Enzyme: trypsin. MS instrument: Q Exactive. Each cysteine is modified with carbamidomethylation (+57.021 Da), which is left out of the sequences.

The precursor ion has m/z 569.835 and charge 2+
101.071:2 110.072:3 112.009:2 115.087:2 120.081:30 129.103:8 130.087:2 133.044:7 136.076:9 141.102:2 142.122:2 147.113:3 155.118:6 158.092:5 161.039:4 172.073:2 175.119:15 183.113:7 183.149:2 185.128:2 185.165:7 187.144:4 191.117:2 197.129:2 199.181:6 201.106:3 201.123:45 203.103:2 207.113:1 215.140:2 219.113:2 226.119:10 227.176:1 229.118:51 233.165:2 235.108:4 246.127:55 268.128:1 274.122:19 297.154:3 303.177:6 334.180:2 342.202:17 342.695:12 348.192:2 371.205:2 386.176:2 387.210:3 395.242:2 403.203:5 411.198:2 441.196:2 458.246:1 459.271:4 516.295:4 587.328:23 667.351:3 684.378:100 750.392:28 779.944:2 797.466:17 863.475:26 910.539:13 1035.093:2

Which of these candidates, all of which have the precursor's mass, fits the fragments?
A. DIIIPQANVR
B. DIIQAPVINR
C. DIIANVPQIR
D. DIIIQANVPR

(A)
b and y ions with a match: 9 for A, 5 for B, 5 for C and 7 for D.

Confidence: 0.99
Peak assignments: y6 684.378 | b2 229.118 | a2 201.123 | y5 587.328 | y7 797.466 | b3 342.202 | y1 175.119 | y8 910.539 | y6++ 342.695 | internal-PQ 226.119 | internal-II-CO 199.181 | y1-NH3 158.092 | y4 459.271 | internal-PQA 297.154 | y6-NH3 667.351 | imm Q 101.071 | internal-PQAN 411.198 | y6-NH3++ 334.180 | y3-NH3 371.205 | internal-II 227.176